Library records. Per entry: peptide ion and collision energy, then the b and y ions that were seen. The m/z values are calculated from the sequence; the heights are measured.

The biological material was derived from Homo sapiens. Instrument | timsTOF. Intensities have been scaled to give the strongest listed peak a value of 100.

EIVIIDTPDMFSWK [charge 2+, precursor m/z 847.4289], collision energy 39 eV
243.13	68	b2
342.20	63	b3
420.22	36	y3
455.29	58	b4
567.29	42	y4
568.37	40	b5
683.40	41	b6
698.33	62	y5
784.45	40	b7
813.36	100	y6
910.41	63	y7
1011.46	52	y8
1126.49	76	y9
1239.57	37	y10
1352.66	49	y11
1451.72	29	y12

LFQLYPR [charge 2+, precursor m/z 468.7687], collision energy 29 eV
272.17	70	y2
389.22	24	b3
435.24	29	y3
502.30	45	b4
548.32	100	y4
676.38	96	y5
823.45	33	y6

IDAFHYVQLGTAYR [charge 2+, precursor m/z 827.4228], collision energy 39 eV
300.16	57	b3
409.22	100	y3
447.22	59	b4
510.27	50	y4
567.29	27	y5
584.28	68	b5
680.37	84	y6
747.35	56	b6
808.43	52	y7
846.41	59	b7
907.50	57	y8
974.47	30	b8
1070.56	76	y9
1144.58	28	b10
1207.62	36	y10
1245.63	26	b11

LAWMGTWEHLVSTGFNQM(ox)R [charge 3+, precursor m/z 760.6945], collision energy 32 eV
356.17	97	y5++
371.21	55	b3
384.68	65	y6++
435.20	21	y7++
450.21	19	y3
478.72	65	y8++
502.25	40	b4
528.25	30	y9++
556.75	58	b9++
559.27	40	b5
564.26	34	y4
653.32	56	y11++
660.32	24	b6
662.83	28	b11++
706.34	29	b12++
711.32	54	y5
717.84	39	y12++
768.35	39	y6
785.38	52	b14++
810.88	46	y13++
858.91	100	b15++
861.41	41	y14++
869.39	54	y7
889.92	95	y15++
955.44	69	y16++
956.43	87	y8
1048.48	30	y17++
1055.49	22	y9
1084.00	75	y18++
1168.58	15	y10
1225.58	28	b10
1305.64	23	y11
1324.65	28	b11

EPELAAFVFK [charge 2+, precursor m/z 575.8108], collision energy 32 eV
294.18	81	y2
393.25	66	y3
540.32	41	y4
611.36	84	y5
682.39	100	y6
758.37	30	b7
795.48	65	y7
924.52	19	y8